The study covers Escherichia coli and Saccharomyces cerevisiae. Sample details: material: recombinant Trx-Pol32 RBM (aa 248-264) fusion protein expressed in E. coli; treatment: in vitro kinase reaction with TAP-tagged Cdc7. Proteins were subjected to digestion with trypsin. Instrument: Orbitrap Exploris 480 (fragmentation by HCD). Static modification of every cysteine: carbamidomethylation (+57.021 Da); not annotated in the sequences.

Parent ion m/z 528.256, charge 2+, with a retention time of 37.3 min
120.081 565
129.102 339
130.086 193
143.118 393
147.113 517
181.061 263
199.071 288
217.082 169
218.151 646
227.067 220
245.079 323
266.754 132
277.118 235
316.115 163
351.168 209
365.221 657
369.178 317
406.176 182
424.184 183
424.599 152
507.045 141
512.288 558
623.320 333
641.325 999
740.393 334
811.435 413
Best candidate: EDAVEFFAK (confidence 99%)
Mods: none | Molecular formula: C49H70N10O16 | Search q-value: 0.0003
Interpreted peaks: y5 at 641.325; y3 at 365.221; y2 at 218.151; immonium F at 120.081; y4 at 512.288; y1 at 147.113; y7 at 811.435; y1-18 at 129.102; y6 at 740.393; y5-18 at 623.320; b2 at 245.079; EF internal at 277.118; b2-18 at 227.067; y1-17 at 130.086; EFF internal at 424.184; EFF-18 internal at 406.176; a2 at 217.082; b3 at 316.115